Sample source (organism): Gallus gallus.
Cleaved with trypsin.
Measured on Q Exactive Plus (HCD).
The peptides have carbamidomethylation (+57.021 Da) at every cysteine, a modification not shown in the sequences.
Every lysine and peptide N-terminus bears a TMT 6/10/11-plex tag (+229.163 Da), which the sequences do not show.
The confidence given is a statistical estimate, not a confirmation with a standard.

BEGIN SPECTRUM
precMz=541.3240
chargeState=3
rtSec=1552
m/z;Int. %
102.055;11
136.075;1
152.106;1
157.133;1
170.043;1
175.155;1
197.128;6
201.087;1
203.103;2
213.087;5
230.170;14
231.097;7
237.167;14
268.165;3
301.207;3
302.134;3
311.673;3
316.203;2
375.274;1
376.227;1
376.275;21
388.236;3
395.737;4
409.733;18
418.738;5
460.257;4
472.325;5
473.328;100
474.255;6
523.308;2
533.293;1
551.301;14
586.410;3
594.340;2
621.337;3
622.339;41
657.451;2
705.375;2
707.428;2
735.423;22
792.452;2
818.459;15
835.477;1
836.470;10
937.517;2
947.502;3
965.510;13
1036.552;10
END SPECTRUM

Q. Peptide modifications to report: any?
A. No, none to report.

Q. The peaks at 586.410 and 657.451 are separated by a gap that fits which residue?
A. A residue mass of 71.037, that of alanine (A), matches the observed gap of 71.041.

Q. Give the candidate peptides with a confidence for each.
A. ASYALTEAIPK, 0.99

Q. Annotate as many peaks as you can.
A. {"376.275": "y1 +K", "473.328": "y2 +P", "237.167": "y2(2+)", "586.410": "y3 +I", "657.451": "y4 +A", "301.207": "b1 +A", "388.236": "b2 +S", "551.301": "b3 +Y", "622.339": "b4 +A", "735.423": "b5 +L", "836.470": "b6 +T", "965.510": "b7 +E", "1036.552": "b8 +A", "533.293": "b3-H2O", "818.459": "b6-H2O", "947.502": "b7-H2O", "523.308": "a3", "594.340": "a4", "707.428": "a5", "937.517": "a7", "201.087": "internal-EA", "203.103": "internal-TE-CO", "213.087": "internal-TE-H2O", "231.097": "internal-TE", "302.134": "internal-TEA", "102.055": "imm(E)", "136.075": "imm(Y)", "230.170": "whole tag"}

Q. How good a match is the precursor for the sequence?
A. Calculated m/z 541.3237 implies an error of +0.6 ppm.

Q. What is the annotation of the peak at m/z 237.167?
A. The ion y2(2+) gives the peak at m/z 237.167; it corresponds to the last 2 residues (PK), charge 2+.